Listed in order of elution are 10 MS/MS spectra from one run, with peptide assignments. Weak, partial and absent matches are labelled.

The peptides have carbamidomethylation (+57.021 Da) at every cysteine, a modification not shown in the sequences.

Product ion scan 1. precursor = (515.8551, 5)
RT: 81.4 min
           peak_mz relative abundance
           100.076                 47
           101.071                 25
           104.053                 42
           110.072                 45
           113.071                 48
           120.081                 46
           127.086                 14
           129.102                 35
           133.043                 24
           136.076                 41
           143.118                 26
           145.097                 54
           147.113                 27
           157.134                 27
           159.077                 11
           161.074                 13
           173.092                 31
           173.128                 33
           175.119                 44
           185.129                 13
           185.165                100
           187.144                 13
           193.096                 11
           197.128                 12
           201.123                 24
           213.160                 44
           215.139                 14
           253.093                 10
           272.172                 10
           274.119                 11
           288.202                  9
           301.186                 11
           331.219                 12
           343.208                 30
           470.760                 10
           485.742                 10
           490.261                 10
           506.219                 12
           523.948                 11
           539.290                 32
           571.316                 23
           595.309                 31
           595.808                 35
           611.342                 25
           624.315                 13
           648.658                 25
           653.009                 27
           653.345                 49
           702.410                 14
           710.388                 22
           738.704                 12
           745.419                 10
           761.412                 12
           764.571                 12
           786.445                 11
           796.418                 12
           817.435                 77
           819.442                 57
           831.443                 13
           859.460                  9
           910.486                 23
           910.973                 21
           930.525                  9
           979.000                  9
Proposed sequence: ATGMCPHDIATTLQHLHMIDRR at M+1
P(correct): 0.90
Modified residues: only the fixed ones
Elemental formula: C107H176N36O32S3
Explained intensity: 28%
Fragment annotation: 101.071 [imm. Q]; 104.053 [imm. M]; 110.072 [imm. H]; 133.043 [imm. C(cam)]; 145.097 [a2]; 173.092 [b2]; 175.119 [y1]; 331.219 [y2]; 470.760 [y7^2]; 539.290 [y8^2]; 653.009 [y16^3]; 653.345 [y16^3 isotope]; 710.388 [y11^2]; 738.704 [y18^3]; 910.486 [y15^2]

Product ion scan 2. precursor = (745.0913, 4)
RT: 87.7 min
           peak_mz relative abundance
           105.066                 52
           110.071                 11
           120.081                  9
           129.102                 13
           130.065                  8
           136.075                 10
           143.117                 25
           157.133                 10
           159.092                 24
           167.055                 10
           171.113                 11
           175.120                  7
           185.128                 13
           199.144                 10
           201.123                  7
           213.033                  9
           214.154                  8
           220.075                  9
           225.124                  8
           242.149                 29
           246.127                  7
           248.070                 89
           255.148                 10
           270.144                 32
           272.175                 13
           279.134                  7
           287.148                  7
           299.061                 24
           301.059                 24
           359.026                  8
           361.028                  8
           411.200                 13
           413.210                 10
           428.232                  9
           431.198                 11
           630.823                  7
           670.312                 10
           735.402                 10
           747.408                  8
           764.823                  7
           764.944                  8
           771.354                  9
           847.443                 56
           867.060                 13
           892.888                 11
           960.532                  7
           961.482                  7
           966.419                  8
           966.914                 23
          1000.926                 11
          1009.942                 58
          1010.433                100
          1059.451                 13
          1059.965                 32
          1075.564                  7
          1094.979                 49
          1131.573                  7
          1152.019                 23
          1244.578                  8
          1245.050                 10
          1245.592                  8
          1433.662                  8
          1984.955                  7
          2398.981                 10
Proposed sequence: SCIQWLAVSFSGREPEDENTQEHEK at M+1
P(correct): 0.90
Modified residues: only the fixed ones
Elemental formula: C126H190N36O46S
Explained intensity: 33%
Fragment annotation: 110.071 [imm. H]; 120.081 [imm. F]; 129.102 [y1-H2O]; 130.065 [y2-NH3^2]; 159.092 [imm. W]; 220.075 [a2]; 248.070 [b2]; 413.210 [y3]; 670.312 [y5]; 771.354 [y6]; 892.888 [y15^2]; 966.419 [y16^2]; 966.914 [y16^2 isotope]; 1000.926 [y17-H2O^2]; 1009.942 [y17^2]; 1094.979 [y19^2]; 1244.578 [y21^2]

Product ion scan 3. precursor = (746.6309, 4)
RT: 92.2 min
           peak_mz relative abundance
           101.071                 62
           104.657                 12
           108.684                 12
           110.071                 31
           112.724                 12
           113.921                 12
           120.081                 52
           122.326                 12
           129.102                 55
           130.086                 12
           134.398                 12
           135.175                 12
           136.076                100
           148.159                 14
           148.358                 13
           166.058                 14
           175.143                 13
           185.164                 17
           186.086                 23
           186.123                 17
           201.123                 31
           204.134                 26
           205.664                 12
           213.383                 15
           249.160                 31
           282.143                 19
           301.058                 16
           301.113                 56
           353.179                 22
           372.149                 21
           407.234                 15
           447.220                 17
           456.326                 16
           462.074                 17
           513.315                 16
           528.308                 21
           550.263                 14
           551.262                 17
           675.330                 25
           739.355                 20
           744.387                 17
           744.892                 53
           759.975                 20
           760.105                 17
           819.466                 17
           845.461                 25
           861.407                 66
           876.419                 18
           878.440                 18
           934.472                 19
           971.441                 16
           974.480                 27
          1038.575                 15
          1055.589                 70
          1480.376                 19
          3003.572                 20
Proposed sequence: LYKDHFQGQLCSLAEHPIANFPLQR at M+1
P(correct): 0.60
Next best: none of these (0.40)
Fragment annotation: 101.071 [imm. Q]; 110.071 [imm. H]; 120.081 [imm. F]; 136.076 [imm. Y]; 249.160 [a2]; 513.315 [y4]; 528.308 [y9^2]; 550.263 [b9-H2O^2]; 739.355 [b12^2]; 744.892 [y13-NH3^2]; 845.461 [y7]; 1038.575 [y9-NH3]; 1055.589 [y9]

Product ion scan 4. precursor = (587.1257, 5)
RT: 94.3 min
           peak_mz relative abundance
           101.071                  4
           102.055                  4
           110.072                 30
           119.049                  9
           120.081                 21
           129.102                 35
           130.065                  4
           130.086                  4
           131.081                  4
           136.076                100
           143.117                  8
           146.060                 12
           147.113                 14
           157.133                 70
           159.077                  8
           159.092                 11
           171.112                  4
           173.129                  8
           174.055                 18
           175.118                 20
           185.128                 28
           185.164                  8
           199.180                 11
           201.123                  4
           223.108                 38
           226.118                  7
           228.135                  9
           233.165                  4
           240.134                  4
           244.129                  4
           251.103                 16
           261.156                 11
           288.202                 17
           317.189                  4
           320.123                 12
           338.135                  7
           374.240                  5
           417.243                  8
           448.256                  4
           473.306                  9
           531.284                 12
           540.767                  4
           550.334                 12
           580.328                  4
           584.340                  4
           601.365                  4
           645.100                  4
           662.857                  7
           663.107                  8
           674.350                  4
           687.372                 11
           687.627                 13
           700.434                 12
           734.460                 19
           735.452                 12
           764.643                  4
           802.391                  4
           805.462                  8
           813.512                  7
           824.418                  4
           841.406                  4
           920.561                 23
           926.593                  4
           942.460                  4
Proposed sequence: ALVAAHELLCDKPEEEKALLVQVINK at M+1
P(correct): 0.90
Modified residues: only the fixed ones
Elemental formula: C130H220N34O40S
Explained intensity: 33%
Fragment annotation: 101.071 [imm. Q]; 102.055 [imm. E]; 110.072 [imm. H]; 129.102 [y1-H2O]; 130.086 [y1-NH3]; 131.081 [y2^2]; 147.113 [y1]; 157.133 [a2]; 185.128 [b2]; 244.129 [y2-NH3]; 261.156 [y2]; 374.240 [y3]; 473.306 [y4]; 584.340 [y5-NH3]; 601.365 [y5]; 700.434 [y6]; 805.462 [b8]; 813.512 [y7]; 926.593 [y8]

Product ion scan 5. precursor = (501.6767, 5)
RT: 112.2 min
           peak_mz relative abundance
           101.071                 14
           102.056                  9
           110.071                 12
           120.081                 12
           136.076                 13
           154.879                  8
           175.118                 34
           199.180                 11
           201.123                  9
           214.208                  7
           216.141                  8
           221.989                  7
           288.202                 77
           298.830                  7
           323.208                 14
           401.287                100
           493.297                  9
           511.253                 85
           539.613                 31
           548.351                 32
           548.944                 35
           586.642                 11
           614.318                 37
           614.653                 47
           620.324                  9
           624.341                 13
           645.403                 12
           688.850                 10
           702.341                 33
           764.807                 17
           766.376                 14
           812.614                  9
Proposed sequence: EREQNVLHM(ox)LHQILTPFLLR at M+1
P(correct): 0.90
Modified residues: oxidation on M9
Elemental formula: C112H183N33O30S
Explained intensity: 67%
Fragment annotation: 101.071 [imm. Q]; 102.056 [a1]; 110.071 [imm. H]; 120.081 [imm. F]; 175.118 [y1]; 288.202 [y2]; 323.208 [y5^2]; 401.287 [y3]; 511.253 [b12^3]; 548.351 [y4]; 548.944 [b13^3]; 586.642 [b14^3]; 620.324 [b15^3]; 645.403 [y5]; 702.341 [b11^2]; 766.376 [b12^2]

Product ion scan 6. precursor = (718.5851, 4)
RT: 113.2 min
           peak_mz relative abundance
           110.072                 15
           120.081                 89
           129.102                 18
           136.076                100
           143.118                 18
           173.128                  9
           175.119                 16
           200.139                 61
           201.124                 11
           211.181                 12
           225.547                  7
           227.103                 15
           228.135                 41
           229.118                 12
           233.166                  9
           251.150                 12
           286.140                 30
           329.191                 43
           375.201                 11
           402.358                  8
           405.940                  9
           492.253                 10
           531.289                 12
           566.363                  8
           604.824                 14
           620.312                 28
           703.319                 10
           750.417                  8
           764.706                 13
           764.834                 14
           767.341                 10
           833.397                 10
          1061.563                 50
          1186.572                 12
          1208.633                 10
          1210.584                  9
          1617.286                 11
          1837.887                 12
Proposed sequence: IHCETDEKDLYLYYFLM(ox)QYPGR at M+1
P(correct): 0.90
Modified residues: oxidation on M17
Elemental formula: C131H188N30O39S2
Explained intensity: 44%
Fragment annotation: 110.072 [imm. H]; 120.081 [imm. F]; 136.076 [imm. Y]; 175.119 [y1]; 201.124 [DL-CO internal]; 229.118 [DL internal]; 251.150 [b2]; 329.191 [y3]; 492.253 [y4]; 620.312 [y5]; 767.341 [y6]

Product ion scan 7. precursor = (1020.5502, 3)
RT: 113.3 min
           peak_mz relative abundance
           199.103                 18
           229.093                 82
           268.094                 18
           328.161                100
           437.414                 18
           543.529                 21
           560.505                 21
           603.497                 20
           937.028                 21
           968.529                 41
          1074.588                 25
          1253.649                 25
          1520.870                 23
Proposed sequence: NNVLIVCVPN(deam)PPLDEKQPTLPATM(ox)LIR
P(correct): 0.45
Next best: NNVLIVCVPNPPLDEKQPTLPATM(ox)LIR at M+1 (0.15); none of these (0.40)
A deamidated peptide is hard to tell from a heavier isotope of the unmodified one.
Fragment annotation, taking the likeliest candidate: 229.093 [b2]; 328.161 [b3]; 968.529 [y17^2]; 1253.649 [y22^2]

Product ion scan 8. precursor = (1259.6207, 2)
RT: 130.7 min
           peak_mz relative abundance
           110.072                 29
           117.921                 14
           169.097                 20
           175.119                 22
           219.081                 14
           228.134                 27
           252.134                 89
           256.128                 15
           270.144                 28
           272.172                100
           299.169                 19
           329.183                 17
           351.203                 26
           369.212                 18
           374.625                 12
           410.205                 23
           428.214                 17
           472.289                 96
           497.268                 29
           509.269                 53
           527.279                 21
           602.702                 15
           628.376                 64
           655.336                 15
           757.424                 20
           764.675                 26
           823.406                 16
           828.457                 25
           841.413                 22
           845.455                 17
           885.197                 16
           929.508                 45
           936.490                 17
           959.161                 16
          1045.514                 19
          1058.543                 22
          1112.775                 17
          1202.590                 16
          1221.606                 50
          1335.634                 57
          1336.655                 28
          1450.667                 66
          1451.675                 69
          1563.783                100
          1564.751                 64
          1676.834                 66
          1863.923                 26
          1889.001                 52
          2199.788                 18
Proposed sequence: ASPATVQWLLDN(deam)YETAEGVSLPR
P(correct): 0.95
Modified residues: deamidation on N12
Elemental formula: C112H172N28O38
Explained intensity: 63%
Fragment annotation: 169.097 [PA internal]; 175.119 [y1]; 228.134 [a3]; 252.134 [PAT-H2O internal]; 256.128 [b3]; 270.144 [PAT internal]; 272.172 [y2]; 329.183 [TVQ internal]; 369.212 [PATV internal]; 410.205 [b5-H2O]; 428.214 [b5]; 472.289 [y4]; 497.268 [PATVQ internal]; 509.269 [b6-H2O]; 527.279 [b6]; 628.376 [y6]; 655.336 [b7]; 757.424 [y7]; 823.406 [b8-H2O]; 828.457 [y8]; 841.413 [b8]; 929.508 [y9]; 936.490 [b9-H2O]; 1058.543 [y10]; 1221.606 [y11]; 1336.655 [y12]; 1451.675 [y13]; 1564.751 [y14]; 1863.923 [y16]

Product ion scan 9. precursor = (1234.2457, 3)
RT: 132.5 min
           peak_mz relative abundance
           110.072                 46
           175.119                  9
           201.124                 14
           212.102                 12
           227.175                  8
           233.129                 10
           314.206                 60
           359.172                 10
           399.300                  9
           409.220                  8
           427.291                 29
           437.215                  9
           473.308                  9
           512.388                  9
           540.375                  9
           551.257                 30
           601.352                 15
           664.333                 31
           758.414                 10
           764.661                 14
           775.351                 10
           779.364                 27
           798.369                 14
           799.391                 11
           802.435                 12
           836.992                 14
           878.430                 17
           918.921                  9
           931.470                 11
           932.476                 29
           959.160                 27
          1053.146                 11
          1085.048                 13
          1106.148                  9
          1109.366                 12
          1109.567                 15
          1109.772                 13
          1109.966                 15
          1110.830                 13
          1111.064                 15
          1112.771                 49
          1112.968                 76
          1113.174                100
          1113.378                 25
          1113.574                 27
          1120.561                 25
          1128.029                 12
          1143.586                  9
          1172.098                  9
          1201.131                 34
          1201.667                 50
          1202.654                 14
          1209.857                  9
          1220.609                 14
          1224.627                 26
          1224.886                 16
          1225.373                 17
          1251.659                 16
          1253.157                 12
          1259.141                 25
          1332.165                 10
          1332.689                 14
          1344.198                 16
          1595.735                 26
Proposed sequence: SLLLLPGLENVEMM(ox)DESSEPYSESTENSQLNVK at M+2
P(correct): 0.40
Next best: SLLLLPGLENVEM(ox)MDESSEPYSESTENSQLNVK at M+2 (0.40); SLLLLPGLEN(deam)VEM(ox)MDESSEPYSESTENSQLNVK at M+1 (0.05)
Fragment annotation, taking the likeliest candidate: 201.124 [b2]; 314.206 [b3]; 427.291 [b4]; 473.308 [y4]; 540.375 [b5]; 798.369 [y14^2]; 802.435 [y7]; 931.470 [y8]; 932.476 [y8 isotope]; 1595.735 [y14]

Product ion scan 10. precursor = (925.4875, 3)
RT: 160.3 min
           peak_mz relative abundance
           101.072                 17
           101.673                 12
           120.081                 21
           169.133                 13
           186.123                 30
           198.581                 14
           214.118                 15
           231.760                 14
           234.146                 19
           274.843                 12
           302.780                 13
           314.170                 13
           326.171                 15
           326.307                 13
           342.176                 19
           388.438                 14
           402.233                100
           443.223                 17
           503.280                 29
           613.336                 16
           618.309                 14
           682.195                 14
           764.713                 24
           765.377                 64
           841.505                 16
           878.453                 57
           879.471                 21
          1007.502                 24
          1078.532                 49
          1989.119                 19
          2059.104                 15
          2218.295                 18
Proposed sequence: NVQTGLTESPVLLETLAEIFDTPASK at M+1
P(correct): 0.90
Modified residues: none
Elemental formula: C123H201N29O43
Explained intensity: 67%
Fragment annotation: 101.072 [imm. Q]; 120.081 [imm. F]; 186.123 [a2]; 214.118 [b2]; 234.146 [y2]; 314.170 [LAE internal]; 342.176 [b3]; 402.233 [y4]; 443.223 [b4]; 503.280 [y5]; 613.336 [b6]; 618.309 [y6]; 765.377 [y7]; 878.453 [y8]; 1007.502 [y9]; 1078.532 [y10]

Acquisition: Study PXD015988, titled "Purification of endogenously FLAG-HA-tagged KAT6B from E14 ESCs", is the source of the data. Sample species: Mus musculus. Endogenous KAT6B was tagged at its N-terminus with FLAG-HA by CRISPR editing in mouse E14 embryonic stem cells, and KAT6B with its associated proteins was purified from nuclear extract by anti-FLAG affinity purification to identify interaction partners. Three replicate purifications were analysed. Sample conditions: strain: E14 embryonic stem cells; material: nuclear extract; genotype: endogenous N-terminal FLAG-HA-tagged Kat6b; treatment: FLAG affinity purification, bait KAT6B; extract: anti-FLAG pull-down eluate, in-gel trypsin digest. Digestion enzyme: trypsin. Tandem mass spectra were obtained on Orbitrap Fusion Lumos by means of HCD fragmentation.